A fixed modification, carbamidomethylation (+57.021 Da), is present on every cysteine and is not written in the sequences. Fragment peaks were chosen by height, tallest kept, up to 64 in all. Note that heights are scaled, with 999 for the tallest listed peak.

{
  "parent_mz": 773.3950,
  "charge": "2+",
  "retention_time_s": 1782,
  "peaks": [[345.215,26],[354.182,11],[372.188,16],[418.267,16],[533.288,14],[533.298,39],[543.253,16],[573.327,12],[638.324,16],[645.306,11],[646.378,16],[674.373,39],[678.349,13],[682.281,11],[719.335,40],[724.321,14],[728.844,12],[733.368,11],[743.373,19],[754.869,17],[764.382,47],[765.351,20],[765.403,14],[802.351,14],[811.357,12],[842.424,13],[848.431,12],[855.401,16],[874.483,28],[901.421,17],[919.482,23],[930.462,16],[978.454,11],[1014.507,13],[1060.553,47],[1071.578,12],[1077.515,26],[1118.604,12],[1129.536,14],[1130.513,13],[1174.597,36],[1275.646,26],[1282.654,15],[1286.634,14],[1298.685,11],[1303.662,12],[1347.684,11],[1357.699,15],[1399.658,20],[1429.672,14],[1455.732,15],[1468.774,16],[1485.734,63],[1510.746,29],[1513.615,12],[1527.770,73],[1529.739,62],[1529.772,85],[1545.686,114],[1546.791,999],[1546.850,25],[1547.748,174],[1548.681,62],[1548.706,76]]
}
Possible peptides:
1. GNVTNGETVTLDPTK: 0.90
Mods: none
Chemical formula: C64H108N18O26
Calculated monoisotopic mass: 1544.7682 Da
Share of listed intensity explained: 13%
Backbone bonds with an ion: 9 of 14
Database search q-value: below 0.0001
Ions assigned: 345.215 [y3], 354.182 [b4-H2O], 372.188 [b4], 543.253 [b6], 573.327 [y5], 638.324 [y12 2+], 674.373 [y6], 764.382 [p-H2O 2+], 874.483 [y8], 1060.553 [y10], 1174.597 [y11], 1275.646 [y12], 1357.699 [y13-NH3], 1399.658 [b14]

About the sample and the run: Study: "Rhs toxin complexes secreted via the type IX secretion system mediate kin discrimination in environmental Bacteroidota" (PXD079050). Sample origin: Chryseobacterium nematophagum. Sample details: material: culture supernatant (secreted proteins); time: overnight culture; extract: TCA precipitation. The digestion used trypsin. Acquisition instrument: timsTOF HT.